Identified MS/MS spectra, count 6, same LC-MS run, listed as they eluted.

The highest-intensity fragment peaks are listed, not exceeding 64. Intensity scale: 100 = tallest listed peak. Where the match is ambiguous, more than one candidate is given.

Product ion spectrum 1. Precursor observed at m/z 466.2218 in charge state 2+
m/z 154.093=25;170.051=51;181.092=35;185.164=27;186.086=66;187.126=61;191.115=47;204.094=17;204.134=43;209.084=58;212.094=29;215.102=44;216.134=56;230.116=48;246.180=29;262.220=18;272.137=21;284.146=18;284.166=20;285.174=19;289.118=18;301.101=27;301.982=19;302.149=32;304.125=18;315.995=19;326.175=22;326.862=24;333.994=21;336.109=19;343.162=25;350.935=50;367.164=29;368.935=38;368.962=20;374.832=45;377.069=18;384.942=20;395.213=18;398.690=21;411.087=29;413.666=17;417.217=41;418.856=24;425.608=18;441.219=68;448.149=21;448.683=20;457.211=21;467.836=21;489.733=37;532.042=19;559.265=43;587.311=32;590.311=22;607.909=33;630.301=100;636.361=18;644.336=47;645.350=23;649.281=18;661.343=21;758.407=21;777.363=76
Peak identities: 284.166 = y2, 559.265 = y4, 630.301 = y5, 777.363 = y6, 302.149 = b3, 457.211 = parent-18^2
Best hit: GPFATC[+71.0371]HK (90%)

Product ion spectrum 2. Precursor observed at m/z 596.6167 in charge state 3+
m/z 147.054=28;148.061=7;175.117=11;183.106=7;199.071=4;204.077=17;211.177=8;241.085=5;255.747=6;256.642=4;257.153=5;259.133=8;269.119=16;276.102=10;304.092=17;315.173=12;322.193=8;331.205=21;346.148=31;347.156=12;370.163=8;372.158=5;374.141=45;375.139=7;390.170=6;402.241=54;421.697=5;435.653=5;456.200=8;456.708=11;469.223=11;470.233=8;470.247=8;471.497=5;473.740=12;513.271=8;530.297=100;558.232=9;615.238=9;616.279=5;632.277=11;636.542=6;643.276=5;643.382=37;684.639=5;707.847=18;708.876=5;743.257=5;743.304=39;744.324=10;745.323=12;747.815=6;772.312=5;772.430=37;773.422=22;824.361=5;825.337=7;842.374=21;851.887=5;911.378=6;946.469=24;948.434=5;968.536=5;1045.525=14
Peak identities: 175.117 = y1, 331.205 = y3, 402.241 = y4, 530.297 = y5, 643.382 = y6, 322.193 = y6^2, 772.430 = y7, 946.469 = y8, 473.740 = y8^2, 1045.525 = y9, 707.847 = y13^2, 374.141 = b4, 558.232 = b6, 615.238 = b7, 743.304 = b8, 842.374 = b9, 257.153 = y2-17, 513.271 = y5-17, 824.361 = b9-18, 825.337 = b9-17, 346.148 = a4, 276.102 = int(C[+71.0371]E-28), 304.092 = int(C[+71.0371]E), 370.163 = int(PSGQ), 643.276 = int(PSGQVC[+71.0371]), 347.156 = a4 M+1, 375.139 = b4 M+1, 773.422 = y7 M+1
Best hit: AAGC[+71.0371]PSGQVC[+71.0371]EIQAGVR (90%)

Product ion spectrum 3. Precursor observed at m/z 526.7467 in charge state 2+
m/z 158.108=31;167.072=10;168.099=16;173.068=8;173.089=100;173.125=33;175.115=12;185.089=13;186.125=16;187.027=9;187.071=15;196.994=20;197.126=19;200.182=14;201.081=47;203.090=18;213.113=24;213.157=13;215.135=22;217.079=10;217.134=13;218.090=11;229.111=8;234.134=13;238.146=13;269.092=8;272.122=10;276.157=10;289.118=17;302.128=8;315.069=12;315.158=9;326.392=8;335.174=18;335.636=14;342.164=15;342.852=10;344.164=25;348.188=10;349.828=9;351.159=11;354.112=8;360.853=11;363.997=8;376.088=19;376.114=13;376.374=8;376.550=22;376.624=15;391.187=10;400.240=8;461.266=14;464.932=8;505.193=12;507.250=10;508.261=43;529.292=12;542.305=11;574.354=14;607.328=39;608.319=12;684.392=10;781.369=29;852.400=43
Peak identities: 175.115 = y1, 508.261 = y3, 607.328 = y4, 781.369 = y5, 391.187 = y5^2, 852.400 = y6, 201.081 = b2, 272.122 = b3, 344.164 = y2-17, 173.089 = a2
Best hit: AEAC[+71.0371]VFWR (90%)

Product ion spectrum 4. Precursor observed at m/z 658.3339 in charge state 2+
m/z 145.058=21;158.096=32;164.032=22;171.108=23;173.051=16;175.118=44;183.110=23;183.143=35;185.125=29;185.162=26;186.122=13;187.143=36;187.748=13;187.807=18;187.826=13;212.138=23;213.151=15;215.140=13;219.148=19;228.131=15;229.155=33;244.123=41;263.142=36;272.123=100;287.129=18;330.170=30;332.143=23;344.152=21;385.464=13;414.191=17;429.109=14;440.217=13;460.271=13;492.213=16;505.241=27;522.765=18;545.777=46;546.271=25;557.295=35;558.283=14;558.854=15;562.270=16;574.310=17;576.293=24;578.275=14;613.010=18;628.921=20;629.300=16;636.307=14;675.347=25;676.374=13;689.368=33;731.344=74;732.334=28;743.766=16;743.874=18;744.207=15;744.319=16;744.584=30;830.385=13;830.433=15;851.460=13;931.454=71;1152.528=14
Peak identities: 175.118 = y1, 557.295 = y5, 731.344 = y6, 830.433 = y7, 931.454 = y8, 522.765 = y9^2, 173.051 = b2, 272.123 = b3, 158.096 = y1-17, 145.058 = a2, 244.123 = a3
Best hit: DGVITVC[+71.0371]GPLDR (90%)

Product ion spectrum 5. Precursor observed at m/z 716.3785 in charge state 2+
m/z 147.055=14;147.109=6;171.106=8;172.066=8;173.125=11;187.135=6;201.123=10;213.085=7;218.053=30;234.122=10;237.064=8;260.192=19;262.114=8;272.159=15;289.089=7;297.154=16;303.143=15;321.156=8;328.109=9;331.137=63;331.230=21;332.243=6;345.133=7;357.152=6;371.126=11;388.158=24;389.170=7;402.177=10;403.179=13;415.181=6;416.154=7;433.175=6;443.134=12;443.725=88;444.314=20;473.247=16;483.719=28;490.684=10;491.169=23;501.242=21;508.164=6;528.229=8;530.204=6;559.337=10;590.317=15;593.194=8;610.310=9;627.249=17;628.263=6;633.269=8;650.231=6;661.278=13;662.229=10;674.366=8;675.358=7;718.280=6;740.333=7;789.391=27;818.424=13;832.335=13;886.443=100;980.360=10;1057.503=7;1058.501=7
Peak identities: 147.109 = y1, 321.156 = y2, 590.317 = y5, 818.424 = y7, 610.310 = y10^2, 501.242 = b4, 303.143 = y2-18, 403.179 = y3-17, 473.247 = a4
Best hit: VLC[+71.0371]NIEVGLVC[+71.0371]K (90%)

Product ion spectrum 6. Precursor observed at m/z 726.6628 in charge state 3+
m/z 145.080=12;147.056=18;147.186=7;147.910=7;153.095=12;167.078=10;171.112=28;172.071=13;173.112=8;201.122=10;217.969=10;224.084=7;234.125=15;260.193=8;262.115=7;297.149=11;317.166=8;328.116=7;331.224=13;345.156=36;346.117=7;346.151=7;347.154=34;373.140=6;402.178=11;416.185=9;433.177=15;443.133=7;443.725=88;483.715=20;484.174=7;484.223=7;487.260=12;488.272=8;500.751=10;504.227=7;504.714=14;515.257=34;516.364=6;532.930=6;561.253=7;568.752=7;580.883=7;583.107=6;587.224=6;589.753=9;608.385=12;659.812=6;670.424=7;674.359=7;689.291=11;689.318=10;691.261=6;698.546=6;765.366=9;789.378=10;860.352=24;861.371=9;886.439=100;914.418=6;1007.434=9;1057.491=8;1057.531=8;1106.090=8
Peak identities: 260.193 = y2, 331.224 = y3, 674.359 = y6, 789.378 = y7, 886.439 = y8, 443.725 = y8^2, 500.751 = y9^2, 1057.531 = y10, 659.812 = y12^2, 171.112 = b2, 345.156 = b3, 402.178 = b4, 515.257 = b5, 689.318 = b6, 860.352 = b8, 1007.434 = b9, 153.095 = b2-18, 317.166 = a3, 487.260 = a5, 172.071 = int(GN), 234.125 = int(NF-28), 262.115 = int(NF), 328.116 = int(PDD), 346.117 = int(C[+71.0371]GN), 433.177 = int(GNFN), 443.133 = int(PDDD), 488.272 = a5 M+1
Best hit: AVC[+71.0371]GLC[+71.0371]GNFNGNPDDDLALK (90%)

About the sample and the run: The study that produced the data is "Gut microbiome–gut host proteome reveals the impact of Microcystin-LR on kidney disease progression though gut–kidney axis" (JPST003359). The study asks how the cyanotoxin microcystin-LR affects chronic kidney disease progression through the gut–kidney axis, using gut microbiome and gut host proteome profiling. Animals were in four groups: control, microcystin-LR exposure, adenine-induced kidney disease, and adenine plus microcystin-LR, with repeat injections per animal. Digested with trypsin.